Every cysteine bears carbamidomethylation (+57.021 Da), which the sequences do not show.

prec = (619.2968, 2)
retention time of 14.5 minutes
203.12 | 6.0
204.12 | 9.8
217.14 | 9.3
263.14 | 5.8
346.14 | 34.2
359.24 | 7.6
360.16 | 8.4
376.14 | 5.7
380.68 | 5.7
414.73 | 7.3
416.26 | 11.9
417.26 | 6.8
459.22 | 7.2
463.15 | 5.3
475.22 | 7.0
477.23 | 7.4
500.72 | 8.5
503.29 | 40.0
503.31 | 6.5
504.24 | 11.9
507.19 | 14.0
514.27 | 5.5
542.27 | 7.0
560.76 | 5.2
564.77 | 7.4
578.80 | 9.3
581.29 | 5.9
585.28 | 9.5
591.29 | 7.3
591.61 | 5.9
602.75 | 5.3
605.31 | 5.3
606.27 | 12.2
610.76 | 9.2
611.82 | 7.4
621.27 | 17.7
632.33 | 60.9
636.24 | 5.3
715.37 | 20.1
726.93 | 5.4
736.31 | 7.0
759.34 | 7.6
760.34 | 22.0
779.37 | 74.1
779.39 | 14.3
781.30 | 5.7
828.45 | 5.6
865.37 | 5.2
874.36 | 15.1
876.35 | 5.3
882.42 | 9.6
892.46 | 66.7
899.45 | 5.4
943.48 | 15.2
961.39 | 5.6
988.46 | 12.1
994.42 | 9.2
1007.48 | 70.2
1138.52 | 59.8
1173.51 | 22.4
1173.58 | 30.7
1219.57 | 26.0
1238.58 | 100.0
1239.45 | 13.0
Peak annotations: 359.24 y3 | 416.26 y4 | 503.29 y5 | 632.33 y6 | 779.37 y7 | 892.46 y8 | 1007.48 y9 | 504.24 y9²⁺ | 1138.52 y10 | 346.14 b3 | 459.22 b4 | 606.27 b5 | 715.37 y7-CH4SO | 828.45 y8-CH4SO | 943.48 y9-CH4SO | 560.76 y10-H2O²⁺ | 360.16 int(MDL) | 507.19 int(MDLM(ox))
Peptide candidates: {"VMDLM(ox)ESGALR": "high"}
PTMs: oxidation on M5
Precursor mass error: -4.2 ppm
Protein: RNA helicase (Amuc_0452, B2UNH8)
Location: 135-145
Species: Akkermansia muciniphila
Order not fixed by the main ion series: A9-R11

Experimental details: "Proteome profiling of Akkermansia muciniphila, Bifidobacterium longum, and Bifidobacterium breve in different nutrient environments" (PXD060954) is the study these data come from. The sample material stems from Akkermansia muciniphila ATCC BAA-835. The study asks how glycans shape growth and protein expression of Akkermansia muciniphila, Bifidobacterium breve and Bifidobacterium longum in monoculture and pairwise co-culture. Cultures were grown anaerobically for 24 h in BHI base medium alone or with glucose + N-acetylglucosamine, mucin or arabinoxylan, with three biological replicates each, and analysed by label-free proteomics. Sample details: strain: ATCC BAA-835; treatment: monoculture; medium: BHI base medium; material: cell pellet; time: 24 h. The digest was prepared with trypsin. The data come from timsTOF Pro.